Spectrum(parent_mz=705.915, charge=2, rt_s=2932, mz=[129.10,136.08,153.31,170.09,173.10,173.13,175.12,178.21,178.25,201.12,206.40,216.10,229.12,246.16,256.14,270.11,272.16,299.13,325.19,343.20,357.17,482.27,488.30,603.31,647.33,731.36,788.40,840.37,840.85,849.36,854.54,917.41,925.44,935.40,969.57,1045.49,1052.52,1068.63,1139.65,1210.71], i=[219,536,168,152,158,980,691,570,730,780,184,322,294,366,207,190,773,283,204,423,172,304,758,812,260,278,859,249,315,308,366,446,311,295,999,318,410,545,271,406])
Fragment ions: 854.54 is y8 | 969.57 is y9 +N[+0.9840] | 1068.63 is y10 +V | 1139.65 is y11 +A | 1210.71 is y12 +A | 201.12 is b2 +TV | 272.16 is b3 +A | 343.20 is b4 +A | 129.10 is y1-H2O | 325.19 is b4-H2O | 173.13 is a2 | 270.11 is internal-N[+0.9840]GP
Interpretation: TVAAVN[+0.9840]GPLVILDK (confidence 90%)
Modifications: deamidation on N6 | Formula: C64H111N15O20 | Calculated monoisotopic mass: 1409.8130 Da | Backbone bonds with an ion: 5 of 13 | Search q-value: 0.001 | Source protein: Uncharacterized protein (I4F81_007265, A0ACC3C347) | Protein positions: 36-49 | Precursor neutral mass: 1409.815 Da | Order not shown by the fragments: T1-V2, G7-K14

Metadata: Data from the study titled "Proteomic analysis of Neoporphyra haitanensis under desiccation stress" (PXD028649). The sample was prepared from Pyropia haitanensis. Enzymatic digestion was performed using trypsin. Spectra were acquired by HCD fragmentation; the instrument was Orbitrap Fusion Lumos.